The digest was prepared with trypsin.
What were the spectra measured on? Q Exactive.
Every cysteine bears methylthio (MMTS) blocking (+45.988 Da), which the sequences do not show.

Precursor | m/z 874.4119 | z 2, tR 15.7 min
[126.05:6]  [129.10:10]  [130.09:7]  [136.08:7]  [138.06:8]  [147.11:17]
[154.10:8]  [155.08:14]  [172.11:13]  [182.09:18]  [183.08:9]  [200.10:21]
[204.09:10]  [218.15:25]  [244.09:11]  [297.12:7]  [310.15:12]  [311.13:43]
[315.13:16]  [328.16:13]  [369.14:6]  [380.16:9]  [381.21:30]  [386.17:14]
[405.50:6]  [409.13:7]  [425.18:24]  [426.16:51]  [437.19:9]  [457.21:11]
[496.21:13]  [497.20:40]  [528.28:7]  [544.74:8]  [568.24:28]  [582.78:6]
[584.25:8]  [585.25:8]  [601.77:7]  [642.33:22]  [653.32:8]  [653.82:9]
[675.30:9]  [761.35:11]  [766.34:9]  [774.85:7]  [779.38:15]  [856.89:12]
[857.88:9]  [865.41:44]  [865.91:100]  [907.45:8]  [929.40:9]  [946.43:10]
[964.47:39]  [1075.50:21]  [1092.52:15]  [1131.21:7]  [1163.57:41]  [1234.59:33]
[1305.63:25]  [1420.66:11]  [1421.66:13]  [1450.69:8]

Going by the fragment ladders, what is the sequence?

The precursor m/z of 874.4119 at charge 2+ translates to a neutral mass of 1746.809 Da.

y ladder (C-terminus first), start = water + proton (19.018):
y1 147.11: +128.09 = K
y2 218.15: +71.04 = A
y3 381.21: +163.06 = Y
y4 528.28: +147.07 = F
y5 642.33: +114.05 = N
y6 779.38: +137.05 = H
y7 907.45: +128.07 = Q
y8 964.47: +57.02 = G
y9 1092.52: +128.05 = Q
y10 1163.57: +71.05 = A
y11 1234.59: +71.02 = A
y12 1305.63: +71.04 = A
y13 1420.66: +115.03 = D
Step from the last y ion to MH+: 327.16 = a stretch that the mass alone does not identify

b series, N-terminal residue first, counted from a proton (1.007):
b2 200.10: +199.09 = a mass that would fit A + Q
b3 328.16: +128.06 = Q
b? 585.25: +257.09 = a mass that would fit E + Q

Putting the steps together: [199.09]QDAAAQGQHNFYAK. This is not a full sequence.

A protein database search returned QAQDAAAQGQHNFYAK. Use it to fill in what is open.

- QA: calculated 199.096, observed 199.09
Calculated mass 1746.807 Da; observed 1746.809 Da.

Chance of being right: 0.99
Fragment assignments:
129.10,y1-18
130.09,y1-17
136.08,Y immonium
147.11,y1
172.11,a2
182.09,b2-18
183.08,b2-17
200.10,b2
218.15,y2
244.09,internal-QD
310.15,b3-18
311.13,b3-17
315.13,internal-AQD
328.16,b3
381.21,y3
386.17,internal-AQDA
425.18,b4-18
426.16,b4-17
437.19,internal-GQHN
496.21,b5-18
497.20,b5-17
528.28,y4
544.74,b11-18^2+
568.24,b6-17
585.25,b6
601.77,b12-18^2+
642.33,y5
653.32,y12^2+
675.30,b13-18^2+
766.34,b8-18
774.85,y14^2+
779.38,y6
865.41,p-18^2+
865.91,p-17^2+
907.45,y7
964.47,y8
1075.50,y9-17
1092.52,y9
1163.57,y10
1234.59,y11
1305.63,y12
1420.66,y13
1421.66,y13 isotope